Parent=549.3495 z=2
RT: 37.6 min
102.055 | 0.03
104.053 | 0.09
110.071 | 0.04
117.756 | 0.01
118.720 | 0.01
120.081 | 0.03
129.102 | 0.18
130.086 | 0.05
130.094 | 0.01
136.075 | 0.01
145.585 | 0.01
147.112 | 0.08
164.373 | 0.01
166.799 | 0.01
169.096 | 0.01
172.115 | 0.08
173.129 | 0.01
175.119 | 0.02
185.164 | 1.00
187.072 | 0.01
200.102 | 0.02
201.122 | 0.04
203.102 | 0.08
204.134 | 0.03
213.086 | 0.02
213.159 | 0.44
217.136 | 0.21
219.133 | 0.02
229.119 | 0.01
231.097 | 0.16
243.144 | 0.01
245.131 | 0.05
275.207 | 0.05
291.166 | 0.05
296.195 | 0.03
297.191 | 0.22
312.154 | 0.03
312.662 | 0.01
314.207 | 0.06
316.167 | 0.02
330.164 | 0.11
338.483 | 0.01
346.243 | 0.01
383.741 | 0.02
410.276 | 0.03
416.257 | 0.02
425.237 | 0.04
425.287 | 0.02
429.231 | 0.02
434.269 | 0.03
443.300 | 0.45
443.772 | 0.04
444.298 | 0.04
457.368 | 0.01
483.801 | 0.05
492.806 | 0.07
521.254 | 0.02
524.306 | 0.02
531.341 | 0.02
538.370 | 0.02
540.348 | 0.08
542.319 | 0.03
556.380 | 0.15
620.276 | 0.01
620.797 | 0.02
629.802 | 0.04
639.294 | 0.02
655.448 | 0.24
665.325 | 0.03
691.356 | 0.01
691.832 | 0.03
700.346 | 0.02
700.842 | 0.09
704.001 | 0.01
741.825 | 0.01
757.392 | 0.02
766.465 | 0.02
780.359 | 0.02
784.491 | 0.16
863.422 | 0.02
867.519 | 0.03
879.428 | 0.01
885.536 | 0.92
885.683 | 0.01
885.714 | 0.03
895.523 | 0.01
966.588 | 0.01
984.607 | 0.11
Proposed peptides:
* IVTEVLPAKK (prob. 0.99)
Molecular formula: C51H92N12O14
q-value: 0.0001
Source protein: peptide-methionine (S)-S-oxide reductase (AXG93_1913s1250, A0A176WK50)
Precursor neutral mass: 1096.684 Da
Explained peaks: y1 (147.112), y2 (275.207), y3 (346.243), y4 (443.300), y5 (556.380), y6 (655.448), y7 (784.491), y8 (885.536), y9 (984.607), y9^2 (492.806), b2 (213.159), b3 (314.207), b5 (542.319), y1-H2O (129.102), y1-NH3 (130.086), y4-H2O (425.287), y7-H2O^2 (383.741), y8-H2O^2 (434.269), y9-H2O (966.588), y9-H2O^2 (483.801), b3-H2O (296.195), b4-H2O (425.237), b5-H2O (524.306), a2 (185.164), p-H2O^2 (540.348), internal PA (169.096), internal VT-CO (173.129), internal VT (201.122), internal TE-CO (203.102), internal TE-H2O (213.086), internal EV (229.119), internal TE (231.097), internal PAK (297.191), internal VTE-H2O (312.154), internal VTE (330.164), internal LPAK (410.276), internal VTEV (429.231), Imm-E (102.055)
Probably mixed in: MLAAGAEHTAAVTESGK (3+), giving y2 (204.134), b2 (245.131), y3 (291.166), b3 (316.167), y5 (521.254), y7 (691.356)

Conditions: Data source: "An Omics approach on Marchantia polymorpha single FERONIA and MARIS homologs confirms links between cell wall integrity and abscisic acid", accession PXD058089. The sample is from Marchantia polymorpha. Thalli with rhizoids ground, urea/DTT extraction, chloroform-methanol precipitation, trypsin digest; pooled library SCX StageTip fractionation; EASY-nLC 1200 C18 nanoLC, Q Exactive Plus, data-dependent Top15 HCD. Enzymatic digestion was performed using trypsin. The instrument in this experiment was Q Exactive Plus; ions were fragmented by HCD.